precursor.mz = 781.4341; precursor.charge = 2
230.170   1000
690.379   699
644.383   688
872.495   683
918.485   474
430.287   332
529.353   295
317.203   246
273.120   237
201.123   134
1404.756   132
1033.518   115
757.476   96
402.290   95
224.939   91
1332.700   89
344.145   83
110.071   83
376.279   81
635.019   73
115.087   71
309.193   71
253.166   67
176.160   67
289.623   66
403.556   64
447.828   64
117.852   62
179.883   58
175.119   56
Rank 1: (tmt)-SLVDIDLSSLRD
Confidence: very high, 99%
Not ruled out: none close
Modified residues: a TMT 6/10/11-plex tag on the N-terminus | Chemical formula: C64[13C]4H117N16[15N]O24 | Organism: Homo sapiens | Measured neutral mass: 1560.854 Da | Termini: one end was not made by the enzyme
Annotation: y(6) (690.379), y(8) (918.485), y(9) (1033.518), b(1) (317.203), b(2) (430.287), b(3) (529.353), b(4) (644.383), b(6) (872.495), y(2)-NH3 (273.120), a(2) (402.290), internal LS (201.123), internal DID (344.145), whole tag (230.170)

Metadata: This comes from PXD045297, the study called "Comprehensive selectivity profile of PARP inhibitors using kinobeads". Source organism: Homo sapiens. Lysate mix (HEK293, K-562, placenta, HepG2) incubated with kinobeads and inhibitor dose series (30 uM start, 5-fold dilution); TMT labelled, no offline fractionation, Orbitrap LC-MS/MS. The protein sample was treated with trypsin for digestion.